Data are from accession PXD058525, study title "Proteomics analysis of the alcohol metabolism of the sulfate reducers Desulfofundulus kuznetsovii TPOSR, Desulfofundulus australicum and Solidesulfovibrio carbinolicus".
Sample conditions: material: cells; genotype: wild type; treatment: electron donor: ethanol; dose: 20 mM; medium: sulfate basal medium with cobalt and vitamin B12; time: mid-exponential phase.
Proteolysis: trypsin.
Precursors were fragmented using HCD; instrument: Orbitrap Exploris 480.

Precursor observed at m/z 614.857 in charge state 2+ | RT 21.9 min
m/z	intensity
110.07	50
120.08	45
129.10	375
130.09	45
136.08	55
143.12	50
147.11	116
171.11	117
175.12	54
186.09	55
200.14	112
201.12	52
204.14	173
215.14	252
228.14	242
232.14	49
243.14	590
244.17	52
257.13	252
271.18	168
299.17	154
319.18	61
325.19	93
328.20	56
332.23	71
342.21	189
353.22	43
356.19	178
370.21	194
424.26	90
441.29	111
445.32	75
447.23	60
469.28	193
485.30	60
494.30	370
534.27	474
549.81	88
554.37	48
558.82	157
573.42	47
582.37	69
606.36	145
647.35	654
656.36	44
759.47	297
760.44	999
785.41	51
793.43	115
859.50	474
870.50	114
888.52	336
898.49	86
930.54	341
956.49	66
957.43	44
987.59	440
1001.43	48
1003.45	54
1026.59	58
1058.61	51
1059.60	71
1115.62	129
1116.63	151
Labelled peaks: 175.12 is y1, 232.14 is y2, 319.18 is y3, 447.23 is y4, 534.27 is y5, 647.35 is y6, 760.44 is y7, 859.50 is y8, 930.54 is y9, 1058.61 is y11, 1115.62 is y12, 171.11 is b2, 228.14 is b3, 299.17 is b4, 370.21 is b5, 469.28 is b6, 582.37 is b7, 549.81 is y12-17(2+), 143.12 is a2, 200.14 is a3, 271.18 is a4, 441.29 is a6, 554.37 is a7, 186.09 is internal GGA, 201.12 is internal IS, 257.13 is internal GGAA, 1116.63 is y12 iso1
Peptide: LGGAAVLISQSGR (confident, 99%)
Chemical formula: C52H93N17O17
Calculated mass: 1227.6935 Da
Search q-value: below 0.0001
Neutral mass: 1227.699 Da
Residues the ladder does not order: none